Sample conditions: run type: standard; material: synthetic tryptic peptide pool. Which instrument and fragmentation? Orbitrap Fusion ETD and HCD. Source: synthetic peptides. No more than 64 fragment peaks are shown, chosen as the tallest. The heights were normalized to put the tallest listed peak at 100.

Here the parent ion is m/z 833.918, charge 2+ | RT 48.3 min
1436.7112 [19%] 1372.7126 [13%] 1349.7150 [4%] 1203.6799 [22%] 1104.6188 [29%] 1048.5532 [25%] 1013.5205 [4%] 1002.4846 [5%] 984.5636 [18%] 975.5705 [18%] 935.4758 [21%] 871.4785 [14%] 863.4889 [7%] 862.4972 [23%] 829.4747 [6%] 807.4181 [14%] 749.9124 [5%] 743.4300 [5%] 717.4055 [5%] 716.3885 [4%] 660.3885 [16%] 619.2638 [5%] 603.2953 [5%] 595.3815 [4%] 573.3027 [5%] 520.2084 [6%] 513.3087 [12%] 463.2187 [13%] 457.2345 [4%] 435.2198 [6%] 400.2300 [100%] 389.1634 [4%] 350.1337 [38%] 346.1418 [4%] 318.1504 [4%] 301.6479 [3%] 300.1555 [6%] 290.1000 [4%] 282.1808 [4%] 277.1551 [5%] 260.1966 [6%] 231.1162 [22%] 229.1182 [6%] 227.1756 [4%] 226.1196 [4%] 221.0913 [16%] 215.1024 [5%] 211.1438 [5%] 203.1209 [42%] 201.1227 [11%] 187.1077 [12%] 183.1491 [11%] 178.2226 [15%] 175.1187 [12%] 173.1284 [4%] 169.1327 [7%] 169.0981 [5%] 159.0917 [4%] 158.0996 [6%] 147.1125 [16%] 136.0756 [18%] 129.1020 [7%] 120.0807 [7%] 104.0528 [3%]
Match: MVSSDVLQM[+15.9949]FLPQR
Confidence: firm
Modified residues: oxidation on M9
Share of listed intensity explained: 54%
Cleavages seen: 10 of 13
Precursor neutral mass: 1665.821 Da
Cleavage: one end was not made by the enzyme
Stretches of unproven order: M1-V2, S4-D5, P12-Q13
Fragment annotation:
1436.7112 [19%](y12+) 1372.7126 [13%](y12-CH4SO+) 1349.7150 [4%](y11+) 1203.6799 [22%](?) 1104.6188 [29%](?) 1048.5532 [25%](y8+) 1013.5205 [4%](?) 1002.4846 [5%](?) 984.5636 [18%](y8-CH4SO+) 975.5705 [18%](?) 935.4758 [21%](y7+) 871.4785 [14%](y7-CH4SO+) 863.4889 [7%](?) 862.4972 [23%](?) 829.4747 [6%](?) 807.4181 [14%](y6+) 749.9124 [5%](?) 743.4300 [5%](y6-CH4SO+) 717.4055 [5%](?) 716.3885 [4%](?) 660.3885 [16%](y5+) 619.2638 [5%](b6+) 603.2953 [5%](?) 595.3815 [4%](?) 573.3027 [5%](?) 520.2084 [6%](b5+) 513.3087 [12%](y4+) 463.2187 [13%](?) 457.2345 [4%](?) 435.2198 [6%](?) 400.2300 [100%](y3+) 389.1634 [4%](int(VSSD)) 350.1337 [38%](?) 346.1418 [4%](?) 318.1504 [4%](b3+) 301.6479 [3%](?) 300.1555 [6%](?) 290.1000 [4%](int(SSD)) 282.1808 [4%](?) 277.1551 [5%](?) 260.1966 [6%](?) 231.1162 [22%](b2+) 229.1182 [6%](?) 227.1756 [4%](?) 226.1196 [4%](int(PQ)) 221.0913 [16%](?) 215.1024 [5%](int(DV)) 211.1438 [5%](int(LP)) 203.1209 [42%](a2+) 201.1227 [11%](?) 187.1077 [12%](int(VS)) 183.1491 [11%](int(LP-CO)) 178.2226 [15%](?) 175.1187 [12%](y1+) 173.1284 [4%](?) 169.1327 [7%](?) 169.0981 [5%](int(VS-H2O)) 159.0917 [4%](?) 158.0996 [6%](?) 147.1125 [16%](?) 136.0756 [18%](?) 129.1020 [7%](?) 120.0807 [7%](Imm-F) 104.0528 [3%](Imm-M)